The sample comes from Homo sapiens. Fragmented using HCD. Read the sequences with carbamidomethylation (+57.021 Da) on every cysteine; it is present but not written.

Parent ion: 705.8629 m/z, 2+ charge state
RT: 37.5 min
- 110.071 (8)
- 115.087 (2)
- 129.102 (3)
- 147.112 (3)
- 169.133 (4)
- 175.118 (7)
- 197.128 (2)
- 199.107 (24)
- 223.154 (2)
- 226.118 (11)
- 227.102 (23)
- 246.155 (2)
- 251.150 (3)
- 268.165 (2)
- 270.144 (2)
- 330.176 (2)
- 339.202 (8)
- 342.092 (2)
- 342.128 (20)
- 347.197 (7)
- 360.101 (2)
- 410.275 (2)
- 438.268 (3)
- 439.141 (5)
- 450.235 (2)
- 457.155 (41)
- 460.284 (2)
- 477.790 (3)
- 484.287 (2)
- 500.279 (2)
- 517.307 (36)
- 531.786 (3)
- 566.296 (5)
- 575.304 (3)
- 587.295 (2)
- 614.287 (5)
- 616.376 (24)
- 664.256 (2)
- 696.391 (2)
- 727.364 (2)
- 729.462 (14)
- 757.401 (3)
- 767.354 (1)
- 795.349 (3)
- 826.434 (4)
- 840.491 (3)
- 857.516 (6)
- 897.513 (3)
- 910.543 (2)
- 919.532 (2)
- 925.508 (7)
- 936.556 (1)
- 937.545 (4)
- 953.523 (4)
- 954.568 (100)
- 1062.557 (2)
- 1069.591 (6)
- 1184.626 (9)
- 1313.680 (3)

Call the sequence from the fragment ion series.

The uncharged mass of the precursor at m/z 705.8629 (2+) is 1409.711 Da.

Stepping through the y ions from the C-terminus, beginning from water plus a proton (19.018):
y1 175.118: +156.100 = R
y2 246.155: +71.037 = A
y4 460.284: +214.129 = a mass that would fit L/I + T
y5 517.307: +57.023 = G
y6 616.376: +99.069 = V
y7 729.462: +113.086 = L/I
y8 857.516: +128.054 = Q
y9 954.568: +97.052 = P
y10 1069.591: +115.023 = D
y11 1184.626: +115.035 = D
Whole peptide (MH+) minus the last y ion: 226.09 = a mass that would fit E + P

b fragments, read from the N-terminus, starting with one proton (1.007):
b2 227.102: +226.095 = a mass that would fit E + P
b3 342.128: +115.026 = D
b4 457.155: +115.027 = D
b(n) 795.349: +338.194 = a gap, left open

Partial sequence: [226.095]DDPQLVG[214.129]AR. I and L are not distinguished.

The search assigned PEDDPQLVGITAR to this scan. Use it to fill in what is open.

226.095 Da is PE, whose residues add up to 226.095.
214.129 Da is IT, whose residues add up to 214.132.
Calculated mass 1409.715 Da; observed 1409.711 Da.

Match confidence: confident, 99%
Assignments: y(1)+ at 175.118, y(2)+ at 246.155, y(4)+ at 460.284, y(5)+ at 517.307, y(6)+ at 616.376, y(7)+ at 729.462, y(8)+ at 857.516, y(9)+ at 954.568, y(9)++ at 477.790, y(10)+ at 1069.591, y(11)+ at 1184.626, b(2)+ at 227.102, b(3)+ at 342.128, b(4)+ at 457.155, b(7)+ at 795.349, y(3)-NH3+ at 330.176, y(5)-NH3+ at 500.279, y(8)-NH3+ at 840.491, y(9)-H2O+ at 936.556, y(9)-NH3+ at 937.545, b(4)-H2O+ at 439.141, b(6)-H2O+ at 664.256, a(2)+ at 199.107, a(7)+ at 767.354, PQ internal at 226.118, PQL internal at 339.202, EDD-H2O internal at 342.092, EDD internal at 360.101, PQLV internal at 438.268